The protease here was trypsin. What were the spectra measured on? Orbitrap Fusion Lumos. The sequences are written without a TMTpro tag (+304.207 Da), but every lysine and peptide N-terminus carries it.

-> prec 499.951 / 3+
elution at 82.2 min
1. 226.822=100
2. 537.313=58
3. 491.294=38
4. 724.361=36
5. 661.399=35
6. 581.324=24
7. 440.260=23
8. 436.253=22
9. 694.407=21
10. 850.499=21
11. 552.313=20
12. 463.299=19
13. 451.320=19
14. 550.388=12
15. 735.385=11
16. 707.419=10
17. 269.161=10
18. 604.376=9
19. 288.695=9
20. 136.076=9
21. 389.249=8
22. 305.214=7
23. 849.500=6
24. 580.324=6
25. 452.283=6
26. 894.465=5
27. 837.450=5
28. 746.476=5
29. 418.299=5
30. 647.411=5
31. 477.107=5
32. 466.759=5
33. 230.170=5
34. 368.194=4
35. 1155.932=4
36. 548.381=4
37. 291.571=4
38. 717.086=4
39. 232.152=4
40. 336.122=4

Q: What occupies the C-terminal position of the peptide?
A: That is arginine (R).

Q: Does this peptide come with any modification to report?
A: No.

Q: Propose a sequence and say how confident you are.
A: WIGIGDYTIR (confidence 99%)

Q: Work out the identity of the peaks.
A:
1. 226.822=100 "?"
2. 537.313=58 "?"
3. 491.294=38 "b(1)"
4. 724.361=36 "y(6)"
5. 661.399=35 "b(3)"
6. 581.324=24 "?"
7. 440.260=23 "?"
8. 436.253=22 "?"
9. 694.407=21 "?"
10. 850.499=21 "?"
11. 552.313=20 "y(4)"
12. 463.299=19 "a(1)"
13. 451.320=19 "?"
14. 550.388=12 "?"
15. 735.385=11 "?"
16. 707.419=10 "?"
17. 269.161=10 "?"
18. 604.376=9 "b(2)"
19. 288.695=9 "?"
20. 136.076=9 "Y immonium"
21. 389.249=8 "y(3)"
22. 305.214=7 "whole tag"
23. 849.500=6 "?"
24. 580.324=6 "?"
25. 452.283=6 "?"
26. 894.465=5 "y(8)"
27. 837.450=5 "y(7)"
28. 746.476=5 "?"
29. 418.299=5 "?"
30. 647.411=5 "?"
31. 477.107=5 "?"
32. 466.759=5 "?"
33. 230.170=5 "?"
34. 368.194=4 "?"
35. 1155.932=4 "?"
36. 548.381=4 "?"
37. 291.571=4 "?"
38. 717.086=4 "?"
39. 232.152=4 "?"
40. 336.122=4 "?"
Further peaks fit a co-eluting peptide: FELVGIPPAPR (3+), giving 440.26 (y(4)) | 537.31 (y(5)) | 581.32 (b(2)) | 694.41 (b(3)) | 707.42 (y(7)) | 850.50 (b(5))